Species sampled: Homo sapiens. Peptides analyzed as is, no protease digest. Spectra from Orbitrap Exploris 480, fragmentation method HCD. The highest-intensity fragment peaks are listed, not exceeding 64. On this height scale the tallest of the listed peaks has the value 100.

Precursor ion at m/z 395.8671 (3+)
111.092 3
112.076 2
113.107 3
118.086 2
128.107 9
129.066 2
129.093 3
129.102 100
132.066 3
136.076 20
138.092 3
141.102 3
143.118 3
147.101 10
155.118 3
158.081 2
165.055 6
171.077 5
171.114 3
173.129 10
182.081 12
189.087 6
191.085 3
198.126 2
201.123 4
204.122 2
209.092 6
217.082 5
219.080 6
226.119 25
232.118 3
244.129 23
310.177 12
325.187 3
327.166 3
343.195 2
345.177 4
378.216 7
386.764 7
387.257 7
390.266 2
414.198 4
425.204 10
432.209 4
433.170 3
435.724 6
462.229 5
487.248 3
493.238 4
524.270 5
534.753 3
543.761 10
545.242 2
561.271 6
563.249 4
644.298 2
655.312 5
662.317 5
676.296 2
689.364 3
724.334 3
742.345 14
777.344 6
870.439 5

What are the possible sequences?
VTDKSMVDKY - 99%

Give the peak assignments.
imm Y at 136.076, a2 at 173.129, y1 at 182.081, b2 at 201.123, y2 at 310.177, internal-TDK-H2O at 327.166, internal-VDK at 343.195, internal-TDK at 345.177, y3 at 425.204, internal-TDKS at 432.209, y7^2 at 435.724, y8^2 at 493.238, y4 at 524.270, y9-H2O^2 at 534.753, y9^2 at 543.761, y5 at 655.312, b6 at 662.317, y6-H2O at 724.334, y6 at 742.345, y7 at 870.439

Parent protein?
Proteasome adapter and scaffold protein ECM29 (ECPAS, Q5VYK3), residues 1150 to 1159.

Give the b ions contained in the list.
b2 and b6.

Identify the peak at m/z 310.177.
Ion: y2. m/z: 310.177. Corresponds to the last 2 residues (KY), charge 1+.